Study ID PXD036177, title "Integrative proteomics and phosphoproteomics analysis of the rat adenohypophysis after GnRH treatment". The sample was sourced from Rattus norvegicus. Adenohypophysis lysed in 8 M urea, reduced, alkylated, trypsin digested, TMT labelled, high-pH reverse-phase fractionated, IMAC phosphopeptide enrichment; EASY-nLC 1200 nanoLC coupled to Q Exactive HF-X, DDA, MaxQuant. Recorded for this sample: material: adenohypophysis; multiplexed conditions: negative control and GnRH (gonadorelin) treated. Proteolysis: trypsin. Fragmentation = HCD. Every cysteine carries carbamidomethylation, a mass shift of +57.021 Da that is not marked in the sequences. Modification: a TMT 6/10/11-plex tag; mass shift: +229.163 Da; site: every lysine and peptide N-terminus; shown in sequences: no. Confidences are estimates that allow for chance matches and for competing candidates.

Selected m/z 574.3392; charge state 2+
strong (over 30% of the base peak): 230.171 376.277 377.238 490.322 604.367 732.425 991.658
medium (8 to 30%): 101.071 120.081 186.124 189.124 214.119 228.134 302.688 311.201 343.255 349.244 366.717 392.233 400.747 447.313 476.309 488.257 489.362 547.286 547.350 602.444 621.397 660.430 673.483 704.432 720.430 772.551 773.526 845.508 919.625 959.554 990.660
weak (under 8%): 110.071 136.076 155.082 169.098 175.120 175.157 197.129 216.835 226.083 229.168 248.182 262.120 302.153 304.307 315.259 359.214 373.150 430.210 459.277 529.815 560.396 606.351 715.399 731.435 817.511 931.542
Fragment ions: 189.124 -> y2 +VA, 343.255 -> b1 +L, 490.322 -> b2 +F, 604.367 -> b3 +N, 732.425 -> b4 +Q, 845.508 -> b5 +I, 959.554 -> b6 +N, 715.399 -> b4-17, 315.259 -> a1, 704.432 -> a4, 817.511 -> a5, 101.071 -> Imm-Q, 120.081 -> Imm-F, 230.171 -> intact tag
First choice: LFNQINVA, probability 0.95
PTMs: only the fixed ones; Chemical formula: C50[13C]4H87N12[15N]O14; Mass error: +3.4 ppm; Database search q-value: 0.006; From protein: COP9 signalosome complex subunit 5 (Cops5, F7EUU4); Protein's organism: Rattus norvegicus; Neutral mass: 1146.664 Da